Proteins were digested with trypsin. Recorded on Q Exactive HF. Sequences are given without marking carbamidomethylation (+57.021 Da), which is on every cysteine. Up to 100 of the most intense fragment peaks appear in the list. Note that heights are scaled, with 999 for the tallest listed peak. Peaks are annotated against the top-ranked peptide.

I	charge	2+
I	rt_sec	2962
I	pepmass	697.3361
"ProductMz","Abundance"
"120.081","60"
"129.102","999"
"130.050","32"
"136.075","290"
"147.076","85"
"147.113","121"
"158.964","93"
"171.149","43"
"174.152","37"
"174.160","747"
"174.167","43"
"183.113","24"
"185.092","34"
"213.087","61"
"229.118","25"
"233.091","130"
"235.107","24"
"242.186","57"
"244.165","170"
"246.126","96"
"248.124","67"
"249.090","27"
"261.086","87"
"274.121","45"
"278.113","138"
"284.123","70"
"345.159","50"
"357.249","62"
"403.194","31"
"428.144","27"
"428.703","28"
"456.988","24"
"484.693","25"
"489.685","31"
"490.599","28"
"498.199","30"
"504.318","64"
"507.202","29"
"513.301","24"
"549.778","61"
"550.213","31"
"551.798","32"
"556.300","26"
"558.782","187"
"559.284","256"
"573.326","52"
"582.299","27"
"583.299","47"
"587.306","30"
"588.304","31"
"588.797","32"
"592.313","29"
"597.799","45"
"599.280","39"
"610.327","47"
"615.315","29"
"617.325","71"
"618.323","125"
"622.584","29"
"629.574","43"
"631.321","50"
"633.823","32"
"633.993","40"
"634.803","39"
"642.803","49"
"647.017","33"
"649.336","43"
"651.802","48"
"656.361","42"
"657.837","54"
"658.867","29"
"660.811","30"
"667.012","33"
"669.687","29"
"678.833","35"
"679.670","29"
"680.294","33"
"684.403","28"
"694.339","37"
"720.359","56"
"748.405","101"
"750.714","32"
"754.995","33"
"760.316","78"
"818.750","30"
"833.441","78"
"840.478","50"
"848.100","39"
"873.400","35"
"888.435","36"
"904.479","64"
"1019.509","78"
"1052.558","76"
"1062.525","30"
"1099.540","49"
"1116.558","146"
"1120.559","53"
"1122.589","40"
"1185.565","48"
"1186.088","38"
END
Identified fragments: y(1)-18 at 129.102, immonium Y at 136.075, y(10)^2 M+1 at 559.284, y(10)^2 at 558.782, y(2) at 244.165, y(10) at 1116.558, b(2) at 278.113, y(1) at 147.113, b(2)-17 at 261.086, y(9) at 1019.509, y(7) at 833.441, y(10)-64 at 1052.558, internal PDA at 284.123, y(8) at 904.479, y(3) at 357.249, y(10)-18^2 at 549.778, y(6) at 720.359, y(5) at 573.326, y(8)-64 at 840.478, y(10)-17 at 1099.540, y(6)-64 at 656.361, y(5)-17 at 556.300
Candidates:
1. YNPDALM[+15.9949]TDLPK	0.99
PTMs: oxidation on M7
Chemical formula: C61H96N14O21S
Monoisotopic mass: 1392.6595 Da
Precursor error: -1.3 ppm
Stretches of unproven order: Y1-N2, T8-D9